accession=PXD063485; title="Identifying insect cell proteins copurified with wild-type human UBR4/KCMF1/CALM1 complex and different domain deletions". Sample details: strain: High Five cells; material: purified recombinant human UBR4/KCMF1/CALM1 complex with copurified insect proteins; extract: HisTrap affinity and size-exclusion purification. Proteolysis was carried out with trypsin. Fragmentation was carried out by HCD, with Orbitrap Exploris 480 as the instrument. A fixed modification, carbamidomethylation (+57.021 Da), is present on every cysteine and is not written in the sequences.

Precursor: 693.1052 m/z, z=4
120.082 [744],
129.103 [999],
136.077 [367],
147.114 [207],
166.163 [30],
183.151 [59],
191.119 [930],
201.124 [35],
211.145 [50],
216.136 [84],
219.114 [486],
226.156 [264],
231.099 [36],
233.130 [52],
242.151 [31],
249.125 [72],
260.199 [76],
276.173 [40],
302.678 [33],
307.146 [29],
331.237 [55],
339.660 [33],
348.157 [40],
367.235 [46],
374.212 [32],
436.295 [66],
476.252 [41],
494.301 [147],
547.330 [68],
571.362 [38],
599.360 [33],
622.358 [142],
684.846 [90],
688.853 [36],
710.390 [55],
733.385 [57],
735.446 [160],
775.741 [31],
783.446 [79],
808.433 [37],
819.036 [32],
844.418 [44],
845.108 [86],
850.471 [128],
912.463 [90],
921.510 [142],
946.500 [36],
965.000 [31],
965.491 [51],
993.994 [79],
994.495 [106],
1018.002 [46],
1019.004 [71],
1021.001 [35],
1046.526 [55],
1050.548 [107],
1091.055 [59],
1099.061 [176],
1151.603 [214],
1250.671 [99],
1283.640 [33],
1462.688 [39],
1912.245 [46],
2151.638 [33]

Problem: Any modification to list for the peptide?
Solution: Nope.

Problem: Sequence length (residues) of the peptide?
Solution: 24 residues long.

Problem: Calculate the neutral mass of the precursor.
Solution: Multiplying (m/z − 1.00728) by 4 gives a neutral mass of 2768.392 Da.

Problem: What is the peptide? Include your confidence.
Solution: {"AFEPKPIYNDESKVTEADLQYAIK": "very high, 99%"}

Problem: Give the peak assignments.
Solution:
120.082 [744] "immonium F",
129.103 [999] "y(1)-H2O",
136.077 [367] "immonium Y",
147.114 [207] "y(1)",
166.163 [30] "n/a",
183.151 [59] "int. PI-CO",
191.119 [930] "a(2)",
201.124 [35] "int. VT",
211.145 [50] "int. PI",
216.136 [84] "int. SK",
219.114 [486] "b(2)",
226.156 [264] "int. PK",
231.099 [36] "int. TE",
233.130 [52] "n/a",
242.151 [31] "int. LQ",
249.125 [72] "n/a",
260.199 [76] "y(2)",
276.173 [40] "n/a",
302.678 [33] "n/a",
307.146 [29] "n/a",
331.237 [55] "y(3)",
339.660 [33] "n/a",
348.157 [40] "b(3)",
367.235 [46] "n/a",
374.212 [32] "int. PIY",
436.295 [66] "int. PKPI",
476.252 [41] "int. LQYA",
494.301 [147] "y(4)",
547.330 [68] "n/a",
571.362 [38] "n/a",
599.360 [33] "int. PKPIY",
622.358 [142] "y(5)",
684.846 [90] "n/a",
688.853 [36] "p-NH3^4",
710.390 [55] "n/a",
733.385 [57] "n/a",
735.446 [160] "y(6)",
775.741 [31] "y(20)^3",
783.446 [79] "b(7)",
808.433 [37] "n/a",
819.036 [32] "n/a",
844.418 [44] "n/a",
845.108 [86] "n/a",
850.471 [128] "y(7)",
912.463 [90] "y(16)^2",
921.510 [142] "y(8)",
946.500 [36] "b(8)",
965.000 [31] "n/a",
965.491 [51] "n/a",
993.994 [79] "y(17)^2",
994.495 [106] "y(17)^2 isotope",
1018.002 [46] "b(18)^2",
1019.004 [71] "n/a",
1021.001 [35] "n/a",
1046.526 [55] "n/a",
1050.548 [107] "y(9)",
1091.055 [59] "n/a",
1099.061 [176] "y(19)^2",
1151.603 [214] "y(10)",
1250.671 [99] "y(11)",
1283.640 [33] "n/a",
1462.688 [39] "n/a",
1912.245 [46] "n/a",
2151.638 [33] "n/a"